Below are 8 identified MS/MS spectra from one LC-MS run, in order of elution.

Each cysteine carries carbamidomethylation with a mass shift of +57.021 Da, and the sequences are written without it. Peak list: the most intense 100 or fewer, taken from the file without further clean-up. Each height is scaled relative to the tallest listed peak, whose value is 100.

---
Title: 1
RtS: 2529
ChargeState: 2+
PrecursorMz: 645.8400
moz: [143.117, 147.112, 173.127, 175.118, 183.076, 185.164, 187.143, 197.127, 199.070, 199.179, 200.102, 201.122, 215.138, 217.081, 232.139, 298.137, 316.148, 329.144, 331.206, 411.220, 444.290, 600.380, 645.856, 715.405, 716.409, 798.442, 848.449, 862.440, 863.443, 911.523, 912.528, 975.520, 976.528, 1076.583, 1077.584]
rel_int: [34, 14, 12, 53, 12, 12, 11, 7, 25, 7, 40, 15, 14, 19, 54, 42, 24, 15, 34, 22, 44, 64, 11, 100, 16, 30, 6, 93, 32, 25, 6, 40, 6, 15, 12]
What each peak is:
175.12,y1 +R
232.14,y2 +G
331.21,y3 +V
444.29,y4 +I
217.08,b2 +DT
316.15,b3 +V
199.07,b2-H2O
298.14,b3-H2O
Sequences that fit:
* DTVM(ox)LRDIVGR 0.90
Modified residues: oxidation on M4
Elemental formula: C53H95N17O18S
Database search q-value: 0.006
Neutral mass: 1289.665 Da

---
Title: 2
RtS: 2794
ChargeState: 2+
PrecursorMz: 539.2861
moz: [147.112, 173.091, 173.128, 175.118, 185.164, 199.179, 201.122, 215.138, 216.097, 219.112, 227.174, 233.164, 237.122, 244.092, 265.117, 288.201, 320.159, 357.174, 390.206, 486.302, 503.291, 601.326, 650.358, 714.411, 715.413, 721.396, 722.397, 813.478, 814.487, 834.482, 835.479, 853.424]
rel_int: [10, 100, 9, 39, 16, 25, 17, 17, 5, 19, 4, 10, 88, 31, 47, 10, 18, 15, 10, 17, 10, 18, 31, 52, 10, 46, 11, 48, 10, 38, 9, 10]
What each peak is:
175.12,y1 +R
390.21,y4 +GSA
503.29,y5 +L
650.36,y6 +F
721.40,y7 +A
834.48,y8 +L
244.09,b2 +NE
357.17,b3 +L
216.10,a2
722.40,y7 isotope
835.48,y8 isotope
Sequences that fit:
* NELAFLGSAR 0.99
Modified residues: none
Elemental formula: C47H76N14O15
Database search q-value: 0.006
Neutral mass: 1076.558 Da

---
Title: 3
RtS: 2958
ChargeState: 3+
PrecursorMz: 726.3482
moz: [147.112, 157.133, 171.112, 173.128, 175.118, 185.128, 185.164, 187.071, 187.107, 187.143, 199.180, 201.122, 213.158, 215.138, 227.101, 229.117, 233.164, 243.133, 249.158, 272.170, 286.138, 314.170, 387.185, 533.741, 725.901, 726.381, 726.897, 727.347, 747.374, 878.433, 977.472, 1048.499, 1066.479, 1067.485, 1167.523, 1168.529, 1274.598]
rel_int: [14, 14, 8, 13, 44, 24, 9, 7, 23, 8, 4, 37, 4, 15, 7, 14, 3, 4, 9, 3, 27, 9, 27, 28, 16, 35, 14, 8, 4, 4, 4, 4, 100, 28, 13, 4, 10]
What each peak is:
175.12,y1 +R
747.37,y6
977.47,y8 +TE
1048.50,y9 +A
1274.60,y11 +PE
185.13,b2 +IA
314.17,b3 +E
157.13,a2
387.19,SEIG internal
Sequences that fit:
* IAELAEEM(ox)PEATESEIGWR 0.90
Modified residues: oxidation on M8
Elemental formula: C93H145N23O35S
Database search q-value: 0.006
Neutral mass: 2176.023 Da

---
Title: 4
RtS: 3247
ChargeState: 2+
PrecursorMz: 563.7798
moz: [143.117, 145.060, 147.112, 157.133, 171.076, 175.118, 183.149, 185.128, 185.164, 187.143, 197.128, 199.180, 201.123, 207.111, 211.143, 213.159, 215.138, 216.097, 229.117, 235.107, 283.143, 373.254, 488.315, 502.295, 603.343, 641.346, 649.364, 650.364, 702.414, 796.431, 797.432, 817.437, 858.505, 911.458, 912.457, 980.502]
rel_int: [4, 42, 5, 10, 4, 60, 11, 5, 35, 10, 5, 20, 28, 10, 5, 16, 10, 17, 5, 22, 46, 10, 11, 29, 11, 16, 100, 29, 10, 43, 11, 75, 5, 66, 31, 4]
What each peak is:
175.12,y1 +R
373.25,y3 +VV
502.30,y4 +E
649.36,y5 +F
796.43,y6 +F
911.46,y7 +D
145.06,b2 +SG
216.10,b3 +A
201.12,EV-CO internal
229.12,EV internal
650.36,y5 isotope
797.43,y6 isotope
912.46,y7 isotope
Sequences that fit:
* SGADFFEVVR 0.99
Modified residues: none
Elemental formula: C51H75N13O16
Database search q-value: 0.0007
Neutral mass: 1125.545 Da

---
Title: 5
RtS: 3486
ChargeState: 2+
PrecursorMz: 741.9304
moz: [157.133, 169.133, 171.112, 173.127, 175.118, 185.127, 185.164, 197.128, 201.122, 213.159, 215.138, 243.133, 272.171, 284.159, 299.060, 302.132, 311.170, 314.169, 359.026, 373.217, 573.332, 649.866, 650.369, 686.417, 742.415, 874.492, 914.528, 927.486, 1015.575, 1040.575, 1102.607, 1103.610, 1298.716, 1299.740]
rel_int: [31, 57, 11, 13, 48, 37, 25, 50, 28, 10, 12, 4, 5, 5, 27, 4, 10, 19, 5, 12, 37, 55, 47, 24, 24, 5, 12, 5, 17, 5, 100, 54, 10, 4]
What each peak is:
175.12,y1 +R
272.17,y2 +P
373.22,y3 +T
573.33,y5 +TV
686.42,y6 +L
914.53,y8 +DL
1015.58,y9 +T
1102.61,y10 +S
1298.72,y12 +PV
649.87,y12^2+
185.13,b2 +LA
157.13,a2
169.13,PV-CO internal
173.13,TV-CO internal
197.13,PV internal
201.12,TV internal
215.14,LT internal
284.16,PVS internal
650.37,y12^2+ isotope
1103.61,y10 isotope
Sequences that fit:
* LAPVSTDLLTVTPR 0.99
Modified residues: none
Elemental formula: C66H115N17O21
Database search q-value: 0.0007
Neutral mass: 1481.846 Da

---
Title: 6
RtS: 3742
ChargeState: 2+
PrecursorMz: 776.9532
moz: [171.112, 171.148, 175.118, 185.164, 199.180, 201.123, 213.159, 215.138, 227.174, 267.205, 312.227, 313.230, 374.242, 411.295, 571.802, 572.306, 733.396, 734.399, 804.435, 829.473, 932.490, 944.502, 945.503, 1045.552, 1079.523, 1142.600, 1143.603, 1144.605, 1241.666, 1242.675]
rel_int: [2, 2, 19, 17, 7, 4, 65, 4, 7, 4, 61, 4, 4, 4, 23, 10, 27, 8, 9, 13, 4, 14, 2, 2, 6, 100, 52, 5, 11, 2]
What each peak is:
175.12,y1 +R
829.47,y7
944.50,y8 +D
1045.55,y9 +T
1142.60,y10 +P
571.80,y10^2+
1241.67,y11 +V
213.16,b2 +VL
312.23,b3 +V
411.30,b4 +V
185.16,a2
313.23,b3 isotope
572.31,y10^2+ isotope
945.50,y8 isotope
1143.60,y10 isotope
1144.61,y10 2nd isotope
1242.68,y11 isotope
Sequences that fit:
* VLVVPTDEELVIAR 0.99
Modified residues: none
Elemental formula: C70H121N17O22
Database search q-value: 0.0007
Neutral mass: 1551.892 Da

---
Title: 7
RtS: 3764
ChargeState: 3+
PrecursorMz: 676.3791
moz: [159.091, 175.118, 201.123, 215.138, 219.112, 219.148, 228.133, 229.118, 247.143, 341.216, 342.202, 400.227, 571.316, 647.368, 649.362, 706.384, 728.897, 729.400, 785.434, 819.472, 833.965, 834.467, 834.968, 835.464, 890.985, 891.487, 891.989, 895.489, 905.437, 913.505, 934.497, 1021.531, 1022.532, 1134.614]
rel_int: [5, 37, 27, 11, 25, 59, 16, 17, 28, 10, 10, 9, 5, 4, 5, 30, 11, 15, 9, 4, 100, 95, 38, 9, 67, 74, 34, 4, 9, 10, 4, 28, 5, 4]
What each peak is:
175.12,y1 +R
647.37,y11^2+
785.43,y13^2+ +LY
833.97,y14^2+ +P
890.99,y15^2+ +N
247.14,b2 +FV
571.32,b5 +NPL
728.90,b12^2+
219.15,a2
201.12,EV-CO internal
228.13,NI internal
229.12,EV internal
729.40,b12^2+ isotope
834.47,y14^2+ isotope
834.97,y14^2+ 2nd isotope
835.46,y14^2+ 3rd isotope
891.49,y15^2+ isotope
891.99,y15^2+ 2nd isotope
Sequences that fit:
* FVNPLYIRPENIPEVAR 0.90
Modified residues: none
Elemental formula: C94H147N25O25
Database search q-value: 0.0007
Neutral mass: 2026.115 Da

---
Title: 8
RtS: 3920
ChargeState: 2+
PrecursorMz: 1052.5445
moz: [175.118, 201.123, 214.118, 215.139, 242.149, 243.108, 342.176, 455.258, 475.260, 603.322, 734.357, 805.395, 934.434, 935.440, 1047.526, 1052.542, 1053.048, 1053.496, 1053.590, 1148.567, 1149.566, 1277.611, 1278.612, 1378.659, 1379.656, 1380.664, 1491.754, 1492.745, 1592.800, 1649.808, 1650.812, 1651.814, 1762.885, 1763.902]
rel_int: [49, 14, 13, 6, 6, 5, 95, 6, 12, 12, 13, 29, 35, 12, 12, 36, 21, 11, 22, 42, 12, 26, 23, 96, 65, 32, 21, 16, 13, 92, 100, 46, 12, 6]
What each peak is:
175.12,y1 +R
934.43,y8
1047.53,y9 +L
1148.57,y10 +T
1277.61,y11 +E
1378.66,y12 +T
1491.75,y13 +L
1592.80,y14 +T
1649.81,y15 +G
1762.89,y16 +I
214.12,b2 +VN
342.18,b3 +Q
455.26,b4 +I
1052.54,p^2+
215.14,TL internal
242.15,QI internal
243.11,NQ internal
935.44,y8 isotope
1053.05,p^2+ isotope
1149.57,y10 isotope
1278.61,y11 isotope
1379.66,y12 isotope
1380.66,y12 2nd isotope
1492.75,y13 isotope
1650.81,y15 isotope
1651.81,y15 2nd isotope
1763.90,y16 isotope
Sequences that fit:
* VNQIGTLTETLDAIQM(ox)ANR 0.99
Modified residues: oxidation on M16
Elemental formula: C87H150N26O32S
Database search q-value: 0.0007
Neutral mass: 2103.074 Da

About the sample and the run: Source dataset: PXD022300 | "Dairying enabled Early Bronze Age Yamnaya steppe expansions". Calculus decalcified in EDTA; proteins digested with trypsin by filter-aided sample preparation or SP3; C18 StageTip cleanup; nanoLC-MS/MS on a C18 HSS T3 column, data-dependent HCD on a Q Exactive HF or a Q Exactive. Sample details: organism: Homo sapiens; material: dental calculus (ancient). The sample was digested using trypsin. Instrument: Q Exactive HF.